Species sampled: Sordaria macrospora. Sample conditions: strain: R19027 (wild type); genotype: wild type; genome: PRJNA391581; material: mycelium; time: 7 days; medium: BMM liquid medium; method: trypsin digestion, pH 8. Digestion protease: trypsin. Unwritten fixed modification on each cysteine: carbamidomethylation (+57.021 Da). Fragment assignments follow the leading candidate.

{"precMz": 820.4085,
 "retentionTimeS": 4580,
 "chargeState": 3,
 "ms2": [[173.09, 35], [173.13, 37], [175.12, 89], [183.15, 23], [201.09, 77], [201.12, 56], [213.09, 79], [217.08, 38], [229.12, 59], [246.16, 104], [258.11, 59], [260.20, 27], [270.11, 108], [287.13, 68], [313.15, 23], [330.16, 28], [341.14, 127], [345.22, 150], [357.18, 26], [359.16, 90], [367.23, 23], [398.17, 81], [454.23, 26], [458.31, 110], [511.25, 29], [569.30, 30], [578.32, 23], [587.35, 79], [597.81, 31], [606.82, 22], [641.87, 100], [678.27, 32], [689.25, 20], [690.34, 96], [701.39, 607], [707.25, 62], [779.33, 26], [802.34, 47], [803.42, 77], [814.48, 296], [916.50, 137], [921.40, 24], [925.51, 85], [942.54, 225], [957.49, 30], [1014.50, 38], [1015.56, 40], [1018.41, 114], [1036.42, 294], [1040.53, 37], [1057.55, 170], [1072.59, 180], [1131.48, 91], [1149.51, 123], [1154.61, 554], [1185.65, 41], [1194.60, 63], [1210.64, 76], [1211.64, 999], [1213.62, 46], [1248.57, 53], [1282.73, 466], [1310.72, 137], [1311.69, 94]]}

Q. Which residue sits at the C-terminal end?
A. Arginine, i.e. R.

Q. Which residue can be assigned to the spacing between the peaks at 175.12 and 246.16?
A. That is a gap of 71.04, so it matches alanine (A) (residue mass 71.04).

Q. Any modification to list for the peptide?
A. The answer is yes: oxidation on M8.

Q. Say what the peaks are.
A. 175.12: y1 +R, 246.16: y2 +A, 345.22: y3 +V, 458.31: y4 +I, 587.35: y5 +E, 701.39: y6 +N, 814.48: y7 +I, 942.54: y8 +Q, 1057.55: y9 +D, 1154.61: y10 +P, 1211.64: y11 +G, 1310.72: y12 +V, 258.11: b3 +AAD, 359.16: b4 +T, 921.40: b10, 1036.42: b11 +D, 1149.51: b12 +I, 1248.57: b13 +V, 925.51: y8-17, 1040.53: y9-17, 569.30: y10-17^2+, 597.81: y11-17^2+, 341.14: b4-18, 398.17: b5-18, 689.25: b8-18, 802.34: b9-18, 1018.41: b11-18, 201.12: internal DI-28, 213.09: internal PD, 217.08: internal DT, 229.12: internal DI, 270.11: internal GPD, 330.16: internal ITD, 357.18: internal DQI, 367.23: internal IVGP, 454.23: internal PDQI

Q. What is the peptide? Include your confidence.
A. AADTGGSM[Oxidation]ITDIVGPDQINEIVAR
Estimated probability: 0.99

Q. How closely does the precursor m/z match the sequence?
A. The error is +1.1 ppm, given a calculated m/z of 820.4076.